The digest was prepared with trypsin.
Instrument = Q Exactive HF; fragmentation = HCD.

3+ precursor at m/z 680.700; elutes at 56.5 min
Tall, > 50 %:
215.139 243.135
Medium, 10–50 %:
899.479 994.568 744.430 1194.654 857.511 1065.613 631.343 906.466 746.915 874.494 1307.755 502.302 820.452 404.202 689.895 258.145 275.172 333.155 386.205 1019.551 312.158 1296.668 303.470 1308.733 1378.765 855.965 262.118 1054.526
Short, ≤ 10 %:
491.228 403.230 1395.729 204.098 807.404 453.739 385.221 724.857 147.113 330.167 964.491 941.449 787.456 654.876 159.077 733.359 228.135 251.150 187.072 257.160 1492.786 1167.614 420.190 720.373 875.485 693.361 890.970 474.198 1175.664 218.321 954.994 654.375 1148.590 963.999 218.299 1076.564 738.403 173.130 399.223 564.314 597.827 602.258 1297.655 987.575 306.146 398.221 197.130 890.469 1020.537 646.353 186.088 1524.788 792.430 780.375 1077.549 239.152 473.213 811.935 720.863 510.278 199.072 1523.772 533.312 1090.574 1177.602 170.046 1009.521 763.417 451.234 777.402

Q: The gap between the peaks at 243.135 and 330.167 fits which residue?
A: Measured gap 87.032 versus residue mass 87.032: a match to serine (S).

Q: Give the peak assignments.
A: 147.113 is y1; 275.172 is y2; 403.230 is y3; 502.302 is y4; 631.343 is y5; 744.430 is y6; 857.511 is y7; 994.568 is y8; 1065.613 is y9; 533.312 is y9^2+; 1194.654 is y10; 597.827 is y10^2+; 1307.755 is y11; 654.375 is y11^2+; 1378.765 is y12; 689.895 is y12^2+; 746.915 is y13^2+; 820.452 is y14^2+; 855.965 is y15^2+; 899.479 is y16^2+; 963.999 is y17^2+; 243.135 is b2; 330.167 is b3; 733.359 is b7; 1296.668 is b12; 257.160 is y2-H2O; 258.145 is y2-NH3; 385.221 is y3-H2O; 386.205 is y3-NH3; 1177.602 is y10-NH3; 738.403 is y13-NH3^2+; 811.935 is y14-NH3^2+; 890.469 is y16-H2O^2+; 890.970 is y16-NH3^2+; 954.994 is y17-H2O^2+; 312.158 is b3-H2O; 215.139 is a2; 159.077 is int. SA; 186.088 is int. NA; 228.135 is int. VQ; 251.150 is int. HI; 262.118 is int. FN; 306.146 is int. SAF; 333.155 is int. AFN; 420.190 is int. SAFN; 451.234 is int. LEAH; 654.876 is y11^2+ isotope

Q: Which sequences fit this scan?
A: LESAFNALEAHIIEVQQK
ID confidence: confident